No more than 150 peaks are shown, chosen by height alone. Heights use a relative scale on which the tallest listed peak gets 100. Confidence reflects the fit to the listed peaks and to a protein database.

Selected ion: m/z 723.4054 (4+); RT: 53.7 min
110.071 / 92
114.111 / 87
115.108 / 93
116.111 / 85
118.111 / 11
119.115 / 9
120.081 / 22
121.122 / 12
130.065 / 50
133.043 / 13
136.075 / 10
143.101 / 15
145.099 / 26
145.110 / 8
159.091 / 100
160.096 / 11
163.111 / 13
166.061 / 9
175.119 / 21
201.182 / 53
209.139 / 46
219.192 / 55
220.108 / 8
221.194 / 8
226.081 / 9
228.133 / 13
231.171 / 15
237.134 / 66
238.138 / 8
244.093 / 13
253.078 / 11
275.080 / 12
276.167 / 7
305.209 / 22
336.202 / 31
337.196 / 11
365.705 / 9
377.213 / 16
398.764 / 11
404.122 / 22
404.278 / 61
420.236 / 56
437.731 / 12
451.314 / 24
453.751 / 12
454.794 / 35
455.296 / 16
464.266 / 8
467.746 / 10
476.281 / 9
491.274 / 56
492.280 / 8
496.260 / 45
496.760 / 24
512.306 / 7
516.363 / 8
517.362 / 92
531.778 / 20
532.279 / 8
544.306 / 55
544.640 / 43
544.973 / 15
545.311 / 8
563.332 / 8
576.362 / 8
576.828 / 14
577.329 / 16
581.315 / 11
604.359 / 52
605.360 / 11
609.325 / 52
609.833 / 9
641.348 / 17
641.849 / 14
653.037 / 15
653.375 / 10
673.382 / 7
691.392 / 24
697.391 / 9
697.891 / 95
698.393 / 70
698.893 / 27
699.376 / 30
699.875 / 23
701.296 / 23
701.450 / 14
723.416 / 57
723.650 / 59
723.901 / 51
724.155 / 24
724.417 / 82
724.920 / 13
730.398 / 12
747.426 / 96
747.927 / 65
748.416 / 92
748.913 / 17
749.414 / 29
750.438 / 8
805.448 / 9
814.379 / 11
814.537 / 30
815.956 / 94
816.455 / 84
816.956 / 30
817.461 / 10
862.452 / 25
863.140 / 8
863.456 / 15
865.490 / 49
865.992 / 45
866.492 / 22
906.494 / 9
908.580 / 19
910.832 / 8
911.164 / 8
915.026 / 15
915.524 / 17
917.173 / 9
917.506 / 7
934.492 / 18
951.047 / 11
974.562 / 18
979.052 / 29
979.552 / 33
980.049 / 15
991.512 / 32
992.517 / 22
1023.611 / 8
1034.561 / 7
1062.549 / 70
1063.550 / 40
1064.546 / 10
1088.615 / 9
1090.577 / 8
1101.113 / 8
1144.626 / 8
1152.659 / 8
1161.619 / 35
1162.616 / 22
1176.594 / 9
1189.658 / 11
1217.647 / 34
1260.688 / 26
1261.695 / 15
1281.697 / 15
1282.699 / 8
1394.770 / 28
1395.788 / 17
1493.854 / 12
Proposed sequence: [+304.2054]-DALSGWGAVVHVIEEDK[+304.2054]VTTR
ID confidence: 0.99
Alternatives: none
Calculated monoisotopic mass: 2889.5810 Da
Explained intensity: 65%
Bonds covered: 20 of 20
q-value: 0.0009
From protein: Proteasome subunit beta (C7M84_010250, A0A3R7NZW3)
Position in protein: 178-198
Protein's organism: Penaeus vannamei
Measured neutral mass: 2889.592 Da
Interpreted peaks: {"110.071": "imm(H)", "114.111": "tag reporter", "115.108": "tag reporter", "116.111": "tag reporter", "118.111": "tag reporter", "119.115": "tag reporter", "121.122": "tag reporter", "159.091": "imm(W)", "160.096": "imm(W) isotope", "175.119": "y1", "209.139": "VH-CO internal", "228.133": "GAV internal", "237.134": "VH internal", "238.138": "VH internal isotope", "276.167": "y2", "305.209": "whole tag", "336.202": "VVH internal", "377.213": "y3", "420.236": "b1", "454.794": "y5²⁺", "455.296": "y5²⁺ isotope", "476.281": "y4", "491.274": "b2", "492.280": "b2 isotope", "512.306": "y6²⁺", "544.306": "y11³⁺", "544.640": "y11³⁺ isotope", "544.973": "y11³⁺ 2nd isotope", "545.311": "y11³⁺ 3rd isotope", "576.362": "a3", "576.828": "y7²⁺", "577.329": "y12³⁺", "604.359": "b3", "605.360": "b3 isotope", "641.348": "y8²⁺", "641.849": "y8²⁺ isotope", "653.037": "y15³⁺", "653.375": "y15³⁺ isotope", "673.382": "b4-H2O", "691.392": "b4", "697.891": "y9²⁺", "698.393": "y9²⁺ isotope", "698.893": "y9²⁺ 2nd isotope", "699.376": "b11²⁺", "699.875": "b11²⁺ isotope", "730.398": "b5-H2O", "747.426": "y10²⁺", "747.927": "y10²⁺ isotope", "748.416": "b5", "749.414": "b5 isotope", "805.448": "b13²⁺", "815.956": "y11²⁺", "816.455": "y11²⁺ isotope", "816.956": "y11²⁺ 2nd isotope", "817.461": "y11²⁺ 3rd isotope", "865.490": "y12²⁺", "865.992": "y12²⁺ isotope", "866.492": "y12²⁺ 2nd isotope", "906.494": "a6", "908.580": "y5", "915.026": "y13²⁺", "915.524": "y13²⁺ isotope", "934.492": "b6", "979.052": "y15²⁺", "979.552": "y15²⁺ isotope", "980.049": "y15²⁺ 2nd isotope", "991.512": "b7", "992.517": "b7 isotope", "1023.611": "y6", "1034.561": "a8", "1062.549": "b8", "1063.550": "b8 isotope", "1064.546": "b8 2nd isotope", "1152.659": "y7", "1161.619": "b9", "1162.616": "b9 isotope", "1260.688": "b10", "1261.695": "b10 isotope", "1281.697": "y8", "1282.699": "y8 isotope", "1394.770": "y9", "1493.854": "y10"}

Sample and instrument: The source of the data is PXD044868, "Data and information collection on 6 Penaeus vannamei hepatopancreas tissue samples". The sample originates from Penaeus vannamei. The sample: material: hepatopancreas; treatment: white spot syndrome virus infection; time: 12 h post infection. The proteins underwent trypsin digestion. Run on Q Exactive HF.